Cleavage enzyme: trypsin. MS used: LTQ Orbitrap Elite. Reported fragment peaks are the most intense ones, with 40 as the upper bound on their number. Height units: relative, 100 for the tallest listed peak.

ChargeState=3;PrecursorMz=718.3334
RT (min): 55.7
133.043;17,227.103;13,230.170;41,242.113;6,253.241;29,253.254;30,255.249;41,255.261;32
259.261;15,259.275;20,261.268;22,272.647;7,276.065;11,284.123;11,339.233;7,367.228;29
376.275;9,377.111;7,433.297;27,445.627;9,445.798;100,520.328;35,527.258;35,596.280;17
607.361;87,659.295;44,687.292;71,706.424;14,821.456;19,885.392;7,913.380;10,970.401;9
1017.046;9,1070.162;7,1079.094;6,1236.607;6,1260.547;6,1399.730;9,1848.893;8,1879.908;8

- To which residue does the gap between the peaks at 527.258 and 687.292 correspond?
  A residue mass of 160.031, that of cysteine (C) with carbamidomethylation, matches the observed gap of 160.034.

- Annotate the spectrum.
  376.275 is y1, 433.297 is y2, 520.328 is y3, 607.361 is y4, 706.424 is y5, 821.456 is y6, 367.228 is b1, 527.258 is b2, 687.292 is b3, 913.380 is b5, 970.401 is b6, 339.233 is a1, 659.295 is a3, 885.392 is a5, 227.103 is internal-PE, 276.065 is internal-C(cam)D, 284.123 is internal-PEG, 377.111 is internal-TC(cam)D, 133.043 is immonium C(cam), 230.170 is intact tag

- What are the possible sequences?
  (tmt)-HC(cam)C(cam)PEGTTC(cam)DVSSGK(tmt)
Reliability: almost certain

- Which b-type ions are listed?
  b1, b2, b3, b5 and b6.

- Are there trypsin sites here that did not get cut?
  None.